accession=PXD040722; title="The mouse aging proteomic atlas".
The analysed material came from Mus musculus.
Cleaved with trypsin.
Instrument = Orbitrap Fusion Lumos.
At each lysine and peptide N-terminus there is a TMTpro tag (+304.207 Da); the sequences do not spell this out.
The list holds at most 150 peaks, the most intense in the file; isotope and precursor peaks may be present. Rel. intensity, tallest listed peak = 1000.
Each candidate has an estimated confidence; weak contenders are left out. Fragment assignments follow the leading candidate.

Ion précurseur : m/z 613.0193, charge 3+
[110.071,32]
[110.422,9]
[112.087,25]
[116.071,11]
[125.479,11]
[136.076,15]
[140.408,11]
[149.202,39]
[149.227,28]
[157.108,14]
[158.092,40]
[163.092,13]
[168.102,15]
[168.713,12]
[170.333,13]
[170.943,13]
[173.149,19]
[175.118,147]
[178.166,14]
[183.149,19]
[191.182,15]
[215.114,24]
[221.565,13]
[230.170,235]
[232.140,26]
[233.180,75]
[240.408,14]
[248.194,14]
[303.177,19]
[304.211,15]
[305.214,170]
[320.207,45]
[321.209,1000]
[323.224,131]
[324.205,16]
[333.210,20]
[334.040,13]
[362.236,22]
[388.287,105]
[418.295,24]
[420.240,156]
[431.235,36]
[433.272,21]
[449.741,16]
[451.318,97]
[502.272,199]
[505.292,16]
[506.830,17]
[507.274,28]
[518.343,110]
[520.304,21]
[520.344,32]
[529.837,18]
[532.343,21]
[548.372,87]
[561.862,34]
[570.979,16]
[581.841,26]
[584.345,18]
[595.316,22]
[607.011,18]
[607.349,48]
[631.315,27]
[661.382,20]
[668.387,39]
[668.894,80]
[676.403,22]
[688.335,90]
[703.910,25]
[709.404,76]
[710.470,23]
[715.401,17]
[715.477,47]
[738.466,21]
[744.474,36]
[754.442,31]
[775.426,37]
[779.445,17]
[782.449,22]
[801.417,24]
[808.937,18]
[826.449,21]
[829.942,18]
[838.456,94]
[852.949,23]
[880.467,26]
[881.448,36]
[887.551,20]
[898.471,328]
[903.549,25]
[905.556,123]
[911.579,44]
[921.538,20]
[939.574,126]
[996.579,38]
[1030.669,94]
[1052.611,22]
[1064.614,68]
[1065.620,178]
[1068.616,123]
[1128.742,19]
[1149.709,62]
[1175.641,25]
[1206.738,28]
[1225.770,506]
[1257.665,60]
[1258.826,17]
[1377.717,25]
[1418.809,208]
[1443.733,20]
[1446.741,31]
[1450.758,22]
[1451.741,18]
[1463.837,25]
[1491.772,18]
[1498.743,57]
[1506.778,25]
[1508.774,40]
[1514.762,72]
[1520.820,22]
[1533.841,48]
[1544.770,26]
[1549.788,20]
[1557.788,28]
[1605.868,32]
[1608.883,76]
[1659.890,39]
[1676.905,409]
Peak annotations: 112.087 is imm. R-NH3, 157.108 is y1-H2O, 158.092 is y1-NH3, 175.118 is y1, 215.114 is y2-NH3, 232.140 is y2, 303.177 is y3, 305.214 is cleaved tag, 420.240 is b1, 431.235 is y5, 449.741 is y10++, 502.272 is y6, 507.274 is b2, 607.011 is prec-H2O+++, 631.315 is y7, 668.387 is b7++, 688.335 is y8, 703.910 is b8++, 709.404 is y12++, 801.417 is y9, 880.467 is y10-H2O, 881.448 is y10-NH3, 898.471 is y10, 911.579 is a3, 939.574 is b3, 1149.709 is b5, 1206.738 is b6, 1463.837 is b9
First choice: DSKPLGEAGAAGR [99%]
Modified residues: only the fixed ones
Molecular formula: C66[13C]14H135N19[15N]4O25
Mass error: +0.6 ppm
Matched intensity: 25%
Taxon: Mus musculus